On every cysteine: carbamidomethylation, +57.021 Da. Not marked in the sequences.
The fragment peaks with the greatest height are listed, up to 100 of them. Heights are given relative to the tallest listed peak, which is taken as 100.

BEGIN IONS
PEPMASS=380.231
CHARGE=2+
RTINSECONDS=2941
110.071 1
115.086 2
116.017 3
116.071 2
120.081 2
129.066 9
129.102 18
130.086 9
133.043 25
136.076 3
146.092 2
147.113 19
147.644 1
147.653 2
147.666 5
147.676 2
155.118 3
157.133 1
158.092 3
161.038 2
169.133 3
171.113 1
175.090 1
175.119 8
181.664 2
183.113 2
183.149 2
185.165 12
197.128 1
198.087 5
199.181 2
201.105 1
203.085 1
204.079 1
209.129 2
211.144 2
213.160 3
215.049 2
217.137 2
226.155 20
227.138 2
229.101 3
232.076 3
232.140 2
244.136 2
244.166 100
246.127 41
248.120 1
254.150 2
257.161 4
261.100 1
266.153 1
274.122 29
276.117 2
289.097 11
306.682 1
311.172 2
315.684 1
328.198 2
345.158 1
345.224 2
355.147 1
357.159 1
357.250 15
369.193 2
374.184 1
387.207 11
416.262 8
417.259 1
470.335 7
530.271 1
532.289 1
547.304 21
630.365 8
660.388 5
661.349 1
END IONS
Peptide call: VLMAAVR
How sure: good, 90%
Could also be: none
PTMs: none; Calculated mass: 758.4473 Da; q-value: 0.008; From protein: Adenylosuccinate lyase (purB, I6XWA1); Residues: 373-379; Organism: Mycobacterium tuberculosis; Observed mass: 758.447 Da; Stretches of unproven order: A5-V6
Peak labels:
m/z 547.304: y5
m/z 185.165: a2
m/z 175.119: y1
m/z 416.262: y4
m/z 660.388: y6
m/z 257.161: y2-NH3
m/z 213.160: b2
m/z 158.092: y1-NH3
m/z 328.198: y3-NH3
m/z 345.224: y3
m/z 530.271: y5-NH3
Probably mixed in: GACLLPK [z=2] - b2 129.066, y1 147.113, y2 244.166, b3 289.097, y3 357.250, y4 470.335, y5 630.365

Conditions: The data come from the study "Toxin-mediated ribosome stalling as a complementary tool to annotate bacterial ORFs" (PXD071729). Sample organism: Mycobacterium tuberculosis H37Rv. Peptides were produced with trypsin as the protease. Measurements were performed with Orbitrap Eclipse as the instrument.